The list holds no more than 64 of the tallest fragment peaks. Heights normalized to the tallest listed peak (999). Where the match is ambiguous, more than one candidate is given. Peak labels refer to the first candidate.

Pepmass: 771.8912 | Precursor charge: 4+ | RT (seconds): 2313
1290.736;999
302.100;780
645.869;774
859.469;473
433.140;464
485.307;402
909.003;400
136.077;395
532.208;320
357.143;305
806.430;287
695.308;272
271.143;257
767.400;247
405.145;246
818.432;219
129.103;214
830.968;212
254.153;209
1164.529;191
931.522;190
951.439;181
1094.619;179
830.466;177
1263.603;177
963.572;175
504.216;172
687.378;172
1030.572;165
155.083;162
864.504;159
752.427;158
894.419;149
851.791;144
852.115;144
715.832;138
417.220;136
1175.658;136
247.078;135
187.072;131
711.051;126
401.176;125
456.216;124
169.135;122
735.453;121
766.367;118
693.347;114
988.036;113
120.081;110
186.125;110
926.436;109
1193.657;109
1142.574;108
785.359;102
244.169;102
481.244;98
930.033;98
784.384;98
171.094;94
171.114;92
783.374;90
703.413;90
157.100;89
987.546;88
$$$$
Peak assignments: 485.307: y4, 735.453: y6 +HL, 864.504: y7 +E, 963.572: y8 +V, 1094.619: y9 +M, 1193.657: y10 +V, 1290.736: y11 +P, 645.869: y11(2+), 752.427: y13(2+) +NV, 830.466: y15(2+) +GV, 930.033: y17(2+) +AQ, 987.546: y18(2+) +D, 767.400: y20(3+) +YY, 851.791: y23(3+) +PGV, 187.072: b2 +AD, 302.100: b3 +D, 433.140: b4 +M, 532.208: b5 +V, 785.359: b8 +PGV, 129.103: y1-18, 1175.658: y10-18, 405.145: a4, 504.216: a5, 155.083: internal PG, 157.100: internal GV, 247.078: internal DM, 254.153: internal VPG, 271.143: internal GVN, 693.347: internal PVMVEH, 695.308: internal PGVYYD, 136.077: immonium Y, 830.968: y15(2+) iso1
Candidate: ADDMVPGVYYDAQGVNVPVMVEHLPLQK (prob. 0.99)
Mods: none; Monoisotopic mass: 3083.5096 Da; Cleavages seen: 16 of 27; Neutral mass: 3083.536 Da; Order taken from the database: A1-D2, P6-V8, A12-Q13, G14-V15, N16-V17, H23-L24, P25-K28

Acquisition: Sample conditions: material: cells; genotype: wild type; treatment: electron donor: ethanol; dose: 20 mM; medium: sulfate basal medium with cobalt and vitamin B12; time: mid-exponential phase. Protease: trypsin. Fragmentation by HCD; spectra measured on Orbitrap Exploris 480.